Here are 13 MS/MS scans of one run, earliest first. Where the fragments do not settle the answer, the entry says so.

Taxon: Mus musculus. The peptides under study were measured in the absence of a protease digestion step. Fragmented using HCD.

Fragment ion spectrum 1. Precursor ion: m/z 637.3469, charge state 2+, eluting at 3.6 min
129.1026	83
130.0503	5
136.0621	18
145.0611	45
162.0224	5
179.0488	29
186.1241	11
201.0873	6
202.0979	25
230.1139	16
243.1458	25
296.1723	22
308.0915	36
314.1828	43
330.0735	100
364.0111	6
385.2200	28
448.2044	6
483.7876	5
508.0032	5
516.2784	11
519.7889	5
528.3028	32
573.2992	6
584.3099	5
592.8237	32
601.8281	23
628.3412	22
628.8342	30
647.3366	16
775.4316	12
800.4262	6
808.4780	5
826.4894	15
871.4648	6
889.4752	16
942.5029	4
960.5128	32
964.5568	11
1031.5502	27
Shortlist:
  GGKAANKKATQEA (near certain, 99%)
Modifications: none
Elemental formula: C52H92N18O19
Monoisotopic mass: 1272.6786 Da
Protein's organism: Mus musculus
Observed mass: 1272.679 Da
Annotated peaks: y4 (448.2044), y6 (647.3366), y7 (775.4316), y8 (889.4752), y9 (960.5128), y10 (1031.5502), y10 2+ (516.2784), b3 (243.1458), b4 (314.1828), b5 (385.2200), b9 (826.4894), b11 2+ (528.3028), b12 2+ (592.8237), y2-H2O (201.0873), y8-H2O (871.4648), y9-H2O (942.5029), b4-H2O (296.1723), b9-H2O (808.4780), b11-NH3 2+ (519.7889), b12-NH3 2+ (584.3099), parent-H2O 2+ (628.3412), parent-NH3 2+ (628.8342), internal-GK (186.1241), internal-TQ (230.1139)

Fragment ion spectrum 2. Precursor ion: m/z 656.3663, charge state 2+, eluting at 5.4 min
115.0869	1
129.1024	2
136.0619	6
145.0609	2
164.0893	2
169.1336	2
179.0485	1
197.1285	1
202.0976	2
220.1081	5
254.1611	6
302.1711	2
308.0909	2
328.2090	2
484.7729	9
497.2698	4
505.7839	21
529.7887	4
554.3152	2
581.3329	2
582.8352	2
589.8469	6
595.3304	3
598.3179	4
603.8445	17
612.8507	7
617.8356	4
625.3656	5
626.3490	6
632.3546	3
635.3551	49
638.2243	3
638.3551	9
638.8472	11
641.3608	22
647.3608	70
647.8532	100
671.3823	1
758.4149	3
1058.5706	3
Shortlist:
  PRGSRSAAARPVS (very likely, 90%)
Modifications: none
Elemental formula: C53H94N22O17
Monoisotopic mass: 1310.7167 Da
Protein's organism: Mus musculus
Observed mass: 1310.718 Da
Annotated peaks: y3 (302.1711), y7 (671.3823), y8 (758.4149), y11 (1058.5706), y11 2+ (529.7887), b2 (254.1611), b5 (554.3152), b10 2+ (505.7839), b12 2+ (603.8445), b10-NH3 2+ (497.2698), b12-NH3 2+ (595.3304), parent-H2O 2+ (647.3608), parent-NH3 2+ (647.8532), internal-GS (145.0609), internal-PV-CO (169.1336), internal-PV (197.1285)

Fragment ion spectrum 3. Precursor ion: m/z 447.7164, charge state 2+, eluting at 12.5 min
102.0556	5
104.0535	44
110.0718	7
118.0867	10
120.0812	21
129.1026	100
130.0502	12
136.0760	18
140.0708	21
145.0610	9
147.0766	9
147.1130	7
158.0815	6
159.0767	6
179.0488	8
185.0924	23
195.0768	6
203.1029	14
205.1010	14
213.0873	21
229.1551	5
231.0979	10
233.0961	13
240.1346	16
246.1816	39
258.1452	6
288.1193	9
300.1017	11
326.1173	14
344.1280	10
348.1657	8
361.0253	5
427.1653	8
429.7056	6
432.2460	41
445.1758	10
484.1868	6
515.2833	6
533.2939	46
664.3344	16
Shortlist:
  ETMTGEKV (near certain, 99%)
Modifications: none
Elemental formula: C36H63N9O15S
Monoisotopic mass: 893.4164 Da
Protein's organism: Mus musculus
Observed mass: 893.418 Da
Annotated peaks: y1 (118.0867), y2 (246.1816), y4 (432.2460), y5 (533.2939), y6 (664.3344), b2 (231.0979), y2-NH3 (229.1551), y5-H2O (515.2833), y5-H2O 2+ (258.1452), b2-H2O (213.0873), b3-H2O (344.1280), b4-H2O (445.1758), a1 (102.0556), a2 (203.1029), internal-TG (159.0767), internal-TM-CO (205.1010), internal-TM (233.0961), internal-TGE (288.1193), immonium M (104.0535)

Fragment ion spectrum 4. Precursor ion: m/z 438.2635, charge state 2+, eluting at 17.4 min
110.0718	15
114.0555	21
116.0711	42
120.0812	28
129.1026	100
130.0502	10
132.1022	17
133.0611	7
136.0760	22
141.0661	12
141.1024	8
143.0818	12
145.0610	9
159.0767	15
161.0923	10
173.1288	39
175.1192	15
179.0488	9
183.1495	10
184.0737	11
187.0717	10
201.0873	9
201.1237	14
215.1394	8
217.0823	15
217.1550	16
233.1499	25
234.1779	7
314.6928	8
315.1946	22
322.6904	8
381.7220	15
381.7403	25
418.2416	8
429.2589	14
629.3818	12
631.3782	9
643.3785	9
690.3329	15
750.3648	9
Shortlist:
  (+42.01)-ASSKKVTL (very likely, 95%)
Modifications: acetylation on the N-terminus
Elemental formula: C38H70N10O13
Monoisotopic mass: 874.5124 Da
Observed mass: 874.512 Da
Annotated peaks: y1 (132.1022), y2 (233.1499), y7 2+ (381.7403), b1 (114.0555), b2 (201.0873), b6 (643.3785), y2-H2O (215.1394), parent-H2O 2+ (429.2589)

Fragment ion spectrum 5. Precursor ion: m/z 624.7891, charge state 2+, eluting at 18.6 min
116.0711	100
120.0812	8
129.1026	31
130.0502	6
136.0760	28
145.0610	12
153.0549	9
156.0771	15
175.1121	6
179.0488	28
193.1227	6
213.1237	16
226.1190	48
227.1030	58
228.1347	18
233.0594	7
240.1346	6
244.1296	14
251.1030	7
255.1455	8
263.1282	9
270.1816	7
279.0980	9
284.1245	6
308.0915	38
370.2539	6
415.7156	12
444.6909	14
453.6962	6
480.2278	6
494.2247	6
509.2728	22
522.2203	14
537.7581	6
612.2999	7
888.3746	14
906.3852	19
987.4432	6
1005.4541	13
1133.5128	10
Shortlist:
  YDKDPEGTVQP (near certain, 99%)
Modifications: none
Elemental formula: C54H81N13O21
Monoisotopic mass: 1247.5670 Da
Protein's organism: Mus musculus
Observed mass: 1247.564 Da
Annotated peaks: y1 (116.0711), y2 (244.1296), b2 (279.0980), b4 (522.2203), b8 (906.3852), b8 2+ (453.6962), b9 (1005.4541), b10 (1133.5128), y2-H2O (226.1190), y2-NH3 (227.1030), y6-H2O (612.2999), b8-H2O (888.3746), b8-H2O 2+ (444.6909), b9-H2O (987.4432), b9-H2O 2+ (494.2247), a2 (251.1030), internal-VQ (228.1347), internal-PEG (284.1245), immonium Y (136.0760)

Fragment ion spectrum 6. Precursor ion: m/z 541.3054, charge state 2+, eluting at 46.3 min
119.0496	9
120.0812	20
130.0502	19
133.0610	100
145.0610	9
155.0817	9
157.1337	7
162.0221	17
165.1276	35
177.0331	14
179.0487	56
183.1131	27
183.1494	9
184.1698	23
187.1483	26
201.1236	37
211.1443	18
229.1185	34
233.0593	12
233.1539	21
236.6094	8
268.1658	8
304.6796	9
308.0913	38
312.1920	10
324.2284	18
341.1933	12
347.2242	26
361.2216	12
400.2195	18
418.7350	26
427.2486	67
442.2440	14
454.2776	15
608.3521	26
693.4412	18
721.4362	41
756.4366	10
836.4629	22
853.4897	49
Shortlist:
  LDPSRLPGIN (near certain, 99%)
Modifications: none
Elemental formula: C47H80N14O15
Monoisotopic mass: 1080.5928 Da
Protein's organism: Mus musculus
Observed mass: 1080.596 Da
Annotated peaks: y1 (133.0610), y4 (400.2195), y7 (756.4366), y8 (853.4897), y8 2+ (427.2486), b2 (229.1185), b8 (836.4629), b8 2+ (418.7350), a2 (201.1236), internal-LPG (268.1658), internal-PSR (341.1933), internal-PSRL (454.2776), internal-PSRLPG (608.3521)

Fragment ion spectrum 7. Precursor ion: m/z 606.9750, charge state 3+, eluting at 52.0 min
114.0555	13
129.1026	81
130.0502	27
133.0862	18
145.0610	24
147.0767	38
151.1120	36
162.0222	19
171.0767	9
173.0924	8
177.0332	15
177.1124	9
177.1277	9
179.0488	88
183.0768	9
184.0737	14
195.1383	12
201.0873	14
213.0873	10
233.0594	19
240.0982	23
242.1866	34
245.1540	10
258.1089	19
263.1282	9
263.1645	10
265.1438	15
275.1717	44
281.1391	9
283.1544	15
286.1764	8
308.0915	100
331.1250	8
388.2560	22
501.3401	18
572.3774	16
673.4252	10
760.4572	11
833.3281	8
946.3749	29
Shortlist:
  (+42.01)-ASGADSKGDDLSTAILKQ (near certain, 99%)
Modifications: acetylation on the N-terminus
Elemental formula: C75H127N21O31
Monoisotopic mass: 1817.9007 Da
Protein's organism: Mus musculus
Observed mass: 1817.903 Da
Annotated peaks: y1 (147.0767), y2 (275.1717), y3 (388.2560), y4 (501.3401), y5 (572.3774), y6 (673.4252), y7 (760.4572), b1 (114.0555), b2 (201.0873), b3 (258.1089), b10 (946.3749), y1-NH3 (130.0502), b2-H2O (183.0768), b3-H2O (240.0982), a2 (173.0924), internal-TAI (286.1764), internal-SGAD (331.1250)

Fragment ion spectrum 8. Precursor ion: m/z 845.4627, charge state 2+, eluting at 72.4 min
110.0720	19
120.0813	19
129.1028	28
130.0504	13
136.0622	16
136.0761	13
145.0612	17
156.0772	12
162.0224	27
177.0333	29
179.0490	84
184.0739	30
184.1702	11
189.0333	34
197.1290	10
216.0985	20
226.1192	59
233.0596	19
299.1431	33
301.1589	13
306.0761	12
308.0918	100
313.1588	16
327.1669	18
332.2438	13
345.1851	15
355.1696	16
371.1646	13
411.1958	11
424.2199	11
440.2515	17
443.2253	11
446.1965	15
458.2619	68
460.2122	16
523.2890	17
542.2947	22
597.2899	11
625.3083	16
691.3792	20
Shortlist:
  SQLNVPAPASPAVPQTL (very likely, 90%)
Modifications: none
Elemental formula: C75H124N20O24
Monoisotopic mass: 1688.9097 Da
Protein's organism: Mus musculus
Observed mass: 1688.911 Da
Annotated peaks: y4 (458.2619), b2 (216.0985), b4 (443.2253), b5 (542.2947), y4-H2O (440.2515)

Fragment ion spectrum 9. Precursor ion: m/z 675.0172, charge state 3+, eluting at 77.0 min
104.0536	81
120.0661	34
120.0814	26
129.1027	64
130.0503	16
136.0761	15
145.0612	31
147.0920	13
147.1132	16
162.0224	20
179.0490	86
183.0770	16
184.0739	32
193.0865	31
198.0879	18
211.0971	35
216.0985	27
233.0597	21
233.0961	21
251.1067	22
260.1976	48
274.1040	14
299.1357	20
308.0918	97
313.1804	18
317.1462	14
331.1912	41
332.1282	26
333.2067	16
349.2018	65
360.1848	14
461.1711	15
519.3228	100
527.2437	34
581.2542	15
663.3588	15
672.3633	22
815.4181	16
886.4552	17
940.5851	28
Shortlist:
  KGIKSVTELNGDTITNTMT (toss-up, 60%)
Observed mass: 2022.030 Da
Annotated peaks: y1 (120.0661), y2 (251.1067), b13 2+ (672.3633), y2-H2O (233.0961), b13-H2O 2+ (663.3588), immonium M (104.0536)

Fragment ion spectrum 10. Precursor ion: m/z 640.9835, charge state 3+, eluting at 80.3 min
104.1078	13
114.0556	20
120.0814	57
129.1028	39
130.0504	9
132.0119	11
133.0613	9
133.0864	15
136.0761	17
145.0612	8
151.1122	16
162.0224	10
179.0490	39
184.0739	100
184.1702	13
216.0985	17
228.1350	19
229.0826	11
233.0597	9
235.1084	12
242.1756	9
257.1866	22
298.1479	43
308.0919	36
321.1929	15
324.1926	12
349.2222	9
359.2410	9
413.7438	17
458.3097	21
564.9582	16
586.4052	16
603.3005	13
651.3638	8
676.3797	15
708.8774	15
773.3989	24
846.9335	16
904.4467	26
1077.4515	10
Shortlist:
  (+42.01)-ADFEDRVSDEEKVRIA (near certain, 99%)
Modifications: acetylation on the N-terminus
Elemental formula: C81H129N23O31
Monoisotopic mass: 1919.9225 Da
Protein's organism: Mus musculus
Observed mass: 1919.929 Da
Annotated peaks: y3 (359.2410), y4 (458.3097), y5 (586.4052), y11 2+ (651.3638), y12 2+ (708.8774), y13 2+ (773.3989), y14 2+ (846.9335), y14 3+ (564.9582), y15 2+ (904.4467), y15 3+ (603.3005), b1 (114.0556), b2 (229.0826), b9 (1077.4515), y6-H2O 2+ (349.2222), y7-H2O 2+ (413.7438), immonium F (120.0814)

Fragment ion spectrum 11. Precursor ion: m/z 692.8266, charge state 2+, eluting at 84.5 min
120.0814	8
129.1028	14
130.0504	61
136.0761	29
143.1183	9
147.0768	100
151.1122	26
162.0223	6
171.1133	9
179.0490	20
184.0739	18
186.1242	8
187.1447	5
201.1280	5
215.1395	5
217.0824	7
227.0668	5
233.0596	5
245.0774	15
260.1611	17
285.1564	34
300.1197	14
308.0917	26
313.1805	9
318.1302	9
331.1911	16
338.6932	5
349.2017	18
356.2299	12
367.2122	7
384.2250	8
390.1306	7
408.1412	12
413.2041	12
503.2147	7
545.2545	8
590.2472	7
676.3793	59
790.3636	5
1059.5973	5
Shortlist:
  EDYLSSISETIQ (very likely, 90%)
Modifications: none
Elemental formula: C59H93N13O25
Monoisotopic mass: 1383.6406 Da
Protein's organism: Mus musculus
Observed mass: 1383.639 Da
Annotated peaks: y1 (147.0768), y2 (260.1611), b2 (245.0774), b3 (408.1412), y1-NH3 (130.0504), b2-H2O (227.0668), b3-H2O (390.1306), b4-H2O (503.2147), b5-H2O (590.2472), b7-H2O (790.3636), a2 (217.0824), internal-TI-CO (187.1447), internal-TI (215.1395), internal-SET-H2O (300.1197), internal-SET (318.1302), immonium Y (136.0761)

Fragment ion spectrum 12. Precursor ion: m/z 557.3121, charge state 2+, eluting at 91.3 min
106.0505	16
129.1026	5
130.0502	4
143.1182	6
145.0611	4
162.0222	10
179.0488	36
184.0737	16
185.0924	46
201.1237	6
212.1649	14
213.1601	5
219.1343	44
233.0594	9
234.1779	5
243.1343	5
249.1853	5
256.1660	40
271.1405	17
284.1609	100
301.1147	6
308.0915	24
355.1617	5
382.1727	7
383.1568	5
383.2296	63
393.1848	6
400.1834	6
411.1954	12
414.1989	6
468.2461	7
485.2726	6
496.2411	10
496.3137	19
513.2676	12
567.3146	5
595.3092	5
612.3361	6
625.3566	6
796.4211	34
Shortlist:
  (+42.01)-AAVVLENGVLS (near certain, 99%)
Modifications: acetylation on the N-terminus
Elemental formula: C49H84N12O17
Monoisotopic mass: 1112.6077 Da
Protein's organism: Mus musculus
Observed mass: 1112.610 Da
Annotated peaks: y1 (106.0505), y2 (219.1343), b2 (185.0924), b3 (284.1609), b4 (383.2296), b5 (496.3137), b6 (625.3566), b8 (796.4211), y2-H2O (201.1237), a3 (256.1660), internal-VL (213.1601), internal-LE (243.1343), internal-NGV (271.1405), internal-ENG (301.1147), internal-ENGV (400.1834), internal-LENG (414.1989)

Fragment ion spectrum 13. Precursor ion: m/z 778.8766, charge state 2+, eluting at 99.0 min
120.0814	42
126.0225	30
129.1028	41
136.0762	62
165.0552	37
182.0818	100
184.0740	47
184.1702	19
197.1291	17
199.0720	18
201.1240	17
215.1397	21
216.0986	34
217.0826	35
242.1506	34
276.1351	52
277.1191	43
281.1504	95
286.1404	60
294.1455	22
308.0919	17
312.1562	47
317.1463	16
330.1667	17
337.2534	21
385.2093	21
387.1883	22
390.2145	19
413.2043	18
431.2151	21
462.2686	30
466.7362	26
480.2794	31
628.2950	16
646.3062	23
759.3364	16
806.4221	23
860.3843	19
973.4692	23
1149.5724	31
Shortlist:
  DTITNTMTLGDIVY (very likely, 90%)
Modifications: none
Elemental formula: C67H109N15O25S
Monoisotopic mass: 1555.7440 Da
Protein's organism: Mus musculus
Observed mass: 1555.739 Da
Annotated peaks: y1 (182.0818), y2 (281.1504), b2 (217.0826), b3 (330.1667), b4 (431.2151), b6 (646.3062), b2-H2O (199.0720), b3-H2O (312.1562), b4-H2O (413.2043), b6-H2O (628.2950), b7-H2O (759.3364), b8-H2O (860.3843), b9-H2O (973.4692), internal-LGD (286.1404), internal-TNT (317.1463), internal-GDIV (385.2093), internal-TLGD (387.1883), immonium Y (136.0762)